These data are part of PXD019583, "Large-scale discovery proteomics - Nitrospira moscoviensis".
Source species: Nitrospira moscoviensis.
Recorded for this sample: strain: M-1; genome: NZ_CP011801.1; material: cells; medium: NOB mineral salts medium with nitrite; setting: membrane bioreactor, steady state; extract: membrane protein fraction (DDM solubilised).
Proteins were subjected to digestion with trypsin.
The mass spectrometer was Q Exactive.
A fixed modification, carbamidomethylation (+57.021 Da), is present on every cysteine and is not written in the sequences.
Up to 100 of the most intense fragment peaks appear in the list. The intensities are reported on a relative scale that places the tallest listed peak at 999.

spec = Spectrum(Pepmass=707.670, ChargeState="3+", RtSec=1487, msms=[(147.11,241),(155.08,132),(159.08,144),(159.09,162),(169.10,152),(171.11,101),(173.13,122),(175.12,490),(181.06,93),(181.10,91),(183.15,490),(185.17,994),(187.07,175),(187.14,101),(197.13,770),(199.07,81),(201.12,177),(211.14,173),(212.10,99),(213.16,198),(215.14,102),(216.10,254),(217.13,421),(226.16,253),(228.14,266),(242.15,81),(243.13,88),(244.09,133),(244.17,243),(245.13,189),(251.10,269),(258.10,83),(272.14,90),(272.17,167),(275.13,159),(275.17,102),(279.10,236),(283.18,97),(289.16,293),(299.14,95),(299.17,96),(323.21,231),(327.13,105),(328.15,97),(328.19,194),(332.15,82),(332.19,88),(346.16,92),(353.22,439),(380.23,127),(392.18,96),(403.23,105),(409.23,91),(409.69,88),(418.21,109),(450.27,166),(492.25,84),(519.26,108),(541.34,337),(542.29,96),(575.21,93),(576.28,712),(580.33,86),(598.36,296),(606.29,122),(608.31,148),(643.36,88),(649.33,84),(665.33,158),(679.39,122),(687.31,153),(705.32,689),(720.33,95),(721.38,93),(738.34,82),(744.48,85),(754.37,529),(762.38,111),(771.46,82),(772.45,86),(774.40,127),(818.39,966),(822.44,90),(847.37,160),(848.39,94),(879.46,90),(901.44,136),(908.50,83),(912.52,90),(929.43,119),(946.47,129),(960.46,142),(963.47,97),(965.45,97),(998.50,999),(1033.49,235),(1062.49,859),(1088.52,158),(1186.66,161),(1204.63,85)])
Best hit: ADQNFRDLQSQLEGTENR
Certainty: 0.99
Alternatives: n/a
Mods: none; Molecular formula: C86H137N29O34; Calculated mass: 2119.9883 Da; Matched intensity: 19%; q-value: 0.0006; Protein: LemA family protein (NITMOv2_4640, A0A0K2GJ93); Protein positions: 126-143; Measured neutral mass: 2119.988 Da; Order not shown by the fragments: A1-D2, Q3-D7, Q11-L12
Peak identities:
- a2, 159.08
- y1, 175.12
- b2, 187.07
- y2-NH3, 272.14
- y2, 289.16
- y3, 418.21
- y4, 519.26
- y5, 576.28
- y6-H2O, 687.31
- y6, 705.32
- b7, 847.37
- y8-NH3, 929.43
- y8, 946.47
- b8, 960.46
- y9, 1033.49
- b9, 1088.52